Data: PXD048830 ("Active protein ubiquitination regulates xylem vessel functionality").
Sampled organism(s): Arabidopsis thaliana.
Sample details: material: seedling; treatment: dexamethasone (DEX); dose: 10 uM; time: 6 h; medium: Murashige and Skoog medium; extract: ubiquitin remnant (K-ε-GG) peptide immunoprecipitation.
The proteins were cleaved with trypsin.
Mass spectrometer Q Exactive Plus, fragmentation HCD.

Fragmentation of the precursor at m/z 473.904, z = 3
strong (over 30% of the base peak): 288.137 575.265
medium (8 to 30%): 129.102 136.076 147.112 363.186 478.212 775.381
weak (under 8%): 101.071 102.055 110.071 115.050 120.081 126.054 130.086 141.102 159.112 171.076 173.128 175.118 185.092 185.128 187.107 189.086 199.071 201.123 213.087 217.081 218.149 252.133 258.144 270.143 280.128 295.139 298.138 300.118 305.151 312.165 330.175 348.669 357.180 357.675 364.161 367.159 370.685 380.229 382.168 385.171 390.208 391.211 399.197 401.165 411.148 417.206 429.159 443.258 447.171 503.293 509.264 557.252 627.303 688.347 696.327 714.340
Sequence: ESVSK(+114.04)SLPDSEK (99%)
Chemical formula: C58H98N16O25
Theoretical neutral mass: 1418.6889 Da
Explained intensity: 73%
Backbone bonds with an ion: 8 of 11
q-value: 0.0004
Order not shown by the fragments: E1-S2, V3-S4, S10-E11
What each peak is:
147.112 → y1 +K
363.186 → y3 +SE
478.212 → y4 +D
575.265 → y5 +P
288.137 → y5^2
688.347 → y6 +L
775.381 → y7 +S
509.264 → y8^2 +K(+114.04)
217.081 → b2 +ES
129.102 → y1-18
130.086 → y1-17
258.144 → y2-18
557.252 → y5-18
199.071 → b2-18
298.138 → b3-18
385.171 → b4-18
627.303 → b5-18
714.340 → b6-18
357.675 → b6-18^2
102.055 → a1
189.086 → a2
159.112 → internal SV-28
173.128 → internal SL-28
185.092 → internal PD-28
187.107 → internal SV
201.123 → internal SL
213.087 → internal PD
300.118 → internal PDS
312.165 → internal SK(+114.04)-18
330.175 → internal SK(+114.04)
399.197 → internal SK(+114.04)S-18
417.206 → internal SK(+114.04)S
429.159 → internal PDSE
443.258 → internal K(+114.04)SL